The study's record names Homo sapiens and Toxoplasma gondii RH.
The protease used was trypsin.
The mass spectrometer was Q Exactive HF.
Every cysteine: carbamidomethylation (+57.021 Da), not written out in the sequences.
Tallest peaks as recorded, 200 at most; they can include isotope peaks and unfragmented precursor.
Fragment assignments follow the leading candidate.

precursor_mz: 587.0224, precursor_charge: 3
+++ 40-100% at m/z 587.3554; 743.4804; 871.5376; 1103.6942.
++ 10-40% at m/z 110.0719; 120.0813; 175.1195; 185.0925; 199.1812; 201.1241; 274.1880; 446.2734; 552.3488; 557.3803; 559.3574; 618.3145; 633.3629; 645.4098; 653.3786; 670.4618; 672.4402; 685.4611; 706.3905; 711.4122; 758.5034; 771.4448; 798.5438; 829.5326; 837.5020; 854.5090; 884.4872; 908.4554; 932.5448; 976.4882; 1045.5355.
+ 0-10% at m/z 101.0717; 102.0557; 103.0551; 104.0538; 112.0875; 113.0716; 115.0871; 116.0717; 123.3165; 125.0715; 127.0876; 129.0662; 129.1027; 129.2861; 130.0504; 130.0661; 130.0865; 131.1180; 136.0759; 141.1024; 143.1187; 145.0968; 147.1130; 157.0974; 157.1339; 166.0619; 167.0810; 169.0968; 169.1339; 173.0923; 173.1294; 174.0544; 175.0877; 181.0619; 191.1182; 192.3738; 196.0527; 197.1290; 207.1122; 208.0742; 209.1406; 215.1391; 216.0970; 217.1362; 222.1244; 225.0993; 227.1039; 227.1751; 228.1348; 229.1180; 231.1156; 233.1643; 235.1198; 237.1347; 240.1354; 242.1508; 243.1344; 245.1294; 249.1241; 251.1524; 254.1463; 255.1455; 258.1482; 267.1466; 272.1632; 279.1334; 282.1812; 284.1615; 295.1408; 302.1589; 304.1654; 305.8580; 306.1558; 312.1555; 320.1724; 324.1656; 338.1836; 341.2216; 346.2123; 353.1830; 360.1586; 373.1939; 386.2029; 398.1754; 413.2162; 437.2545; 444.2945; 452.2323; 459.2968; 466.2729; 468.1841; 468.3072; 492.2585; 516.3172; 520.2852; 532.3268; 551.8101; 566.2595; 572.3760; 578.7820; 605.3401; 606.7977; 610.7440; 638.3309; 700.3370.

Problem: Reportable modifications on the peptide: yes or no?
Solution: No reportable modification.

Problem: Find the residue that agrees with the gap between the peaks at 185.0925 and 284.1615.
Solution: Spacing 99.0690 -> valine (V), residue mass 99.0684.

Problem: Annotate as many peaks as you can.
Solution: 147.1130 y1 +K, 346.2123 y3 +AQ, 459.2968 y4 +L, 572.3760 y5 +L, 685.4611 y6 +L, 798.5438 y7 +L, 468.3072 y8²⁺ +H, 1103.6942 y10 +PA, 552.3488 y10²⁺, 185.0925 b2 +SP, 284.1615 b3 +V, 129.1027 y1-H2O, 130.0865 y1-NH3, 258.1482 y2-NH3, 167.0810 b2-H2O, 353.1830 b4-H2O, 466.2729 b5-H2O, 157.0974 a2, 272.1632 internal SLA, 306.1558 internal PAH, 532.3268 internal PAHLL, 645.4098 internal PAHLLL, 101.0717 immonium Q, 110.0719 immonium H

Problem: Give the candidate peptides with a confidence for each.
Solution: SPVSLATPAHLLLLAQK
Chance of being right: 99%
Lower-ranked matches: none

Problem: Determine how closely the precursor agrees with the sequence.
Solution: The error is +2.8 ppm relative to the theoretical m/z of 587.0207.